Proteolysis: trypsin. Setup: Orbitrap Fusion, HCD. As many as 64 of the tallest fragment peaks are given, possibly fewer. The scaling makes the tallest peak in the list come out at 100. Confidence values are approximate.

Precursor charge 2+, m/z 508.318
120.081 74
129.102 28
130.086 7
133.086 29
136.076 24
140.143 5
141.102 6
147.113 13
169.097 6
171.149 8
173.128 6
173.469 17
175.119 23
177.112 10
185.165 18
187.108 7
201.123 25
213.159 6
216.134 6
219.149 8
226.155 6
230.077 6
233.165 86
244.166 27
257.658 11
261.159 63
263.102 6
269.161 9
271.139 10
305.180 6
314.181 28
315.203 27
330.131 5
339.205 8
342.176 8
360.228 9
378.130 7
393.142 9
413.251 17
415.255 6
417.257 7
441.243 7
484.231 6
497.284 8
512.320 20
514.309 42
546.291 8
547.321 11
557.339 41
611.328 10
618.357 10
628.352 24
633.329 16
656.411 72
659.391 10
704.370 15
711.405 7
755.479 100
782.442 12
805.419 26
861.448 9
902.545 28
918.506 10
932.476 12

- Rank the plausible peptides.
  LFVVK[GG]APK [near certain]

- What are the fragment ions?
  immonium F	120.08
y1-H2O	129.10
y1-NH3	130.09
internal AP-CO	141.10
y1	147.11
internal AP	169.10
y2-H2O	226.16
a2	233.17
y2	244.17
b2	261.16
internal K[GG]A	314.18
y3	315.20
b3	360.23
internal VK[GG]A	413.25
internal VVK[GG]A	512.32
y4	557.34
y5	656.41
y6	755.48
y7	902.55

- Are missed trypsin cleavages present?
  There are none.

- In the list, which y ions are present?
  y1, y2, y3, y4, y5, y6 and y7.